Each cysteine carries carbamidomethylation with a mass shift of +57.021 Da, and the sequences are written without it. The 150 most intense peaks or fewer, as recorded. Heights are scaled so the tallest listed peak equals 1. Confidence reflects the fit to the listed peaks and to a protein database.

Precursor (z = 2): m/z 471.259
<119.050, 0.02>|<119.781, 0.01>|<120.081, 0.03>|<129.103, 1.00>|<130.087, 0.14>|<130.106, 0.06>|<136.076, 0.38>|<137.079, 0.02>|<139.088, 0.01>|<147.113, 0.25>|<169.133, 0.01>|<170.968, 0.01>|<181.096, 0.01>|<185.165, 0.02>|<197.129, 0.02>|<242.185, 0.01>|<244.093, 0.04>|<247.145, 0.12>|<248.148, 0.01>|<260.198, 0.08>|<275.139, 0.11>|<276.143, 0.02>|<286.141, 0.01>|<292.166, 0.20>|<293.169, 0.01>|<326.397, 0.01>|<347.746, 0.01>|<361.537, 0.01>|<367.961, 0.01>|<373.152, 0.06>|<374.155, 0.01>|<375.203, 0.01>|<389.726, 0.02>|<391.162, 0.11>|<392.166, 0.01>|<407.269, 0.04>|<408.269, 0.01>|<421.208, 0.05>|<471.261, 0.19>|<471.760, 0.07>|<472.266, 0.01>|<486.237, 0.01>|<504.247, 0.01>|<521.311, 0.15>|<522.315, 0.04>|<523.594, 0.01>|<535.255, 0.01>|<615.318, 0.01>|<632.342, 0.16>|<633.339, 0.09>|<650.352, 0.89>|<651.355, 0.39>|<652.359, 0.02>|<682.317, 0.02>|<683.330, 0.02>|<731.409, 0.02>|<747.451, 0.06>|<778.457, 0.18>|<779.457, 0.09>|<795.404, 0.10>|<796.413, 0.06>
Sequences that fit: {"YKENFLK": "99%"}
Modified residues: none
Elemental formula: C45H68N10O12
Explained intensity: 93%
Bond coverage: 6 of 6
Species: Homo sapiens
Peak labels: 120.081 Imm-F, 129.103 y1-H2O, 130.087 y1-NH3, 130.106 y1-H2O M+1, 136.076 Imm-Y, 137.079 Imm-Y M+1, 147.113 y1, 242.185 y2-H2O, 244.093 EN internal, 260.198 y2, 275.139 b2-NH3, 276.143 b2-NH3 M+1, 292.166 b2, 293.169 b2 M+1, 373.152 ENF-H2O internal, 374.155 ENF-H2O internal M+1, 375.203 NFL internal, 389.726 y6^2, 391.162 ENF internal, 392.166 ENF internal M+1, 407.269 y3, 408.269 y3 M+1, 421.208 b3, 471.261 parent^2, 471.760 parent^2 M+1, 472.266 parent^2 M+2, 504.247 ENFL internal, 521.311 y4, 522.315 y4 M+1, 535.255 b4, 632.342 y5-H2O, 633.339 y5-H2O M+1, 650.352 y5, 651.355 y5 M+1, 652.359 y5 M+2, 682.317 b5, 778.457 y6, 779.457 y6 M+1, 795.404 b6, 796.413 b6 M+1

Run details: Biological source: Homo sapiens. Precursors were fragmented using HCD.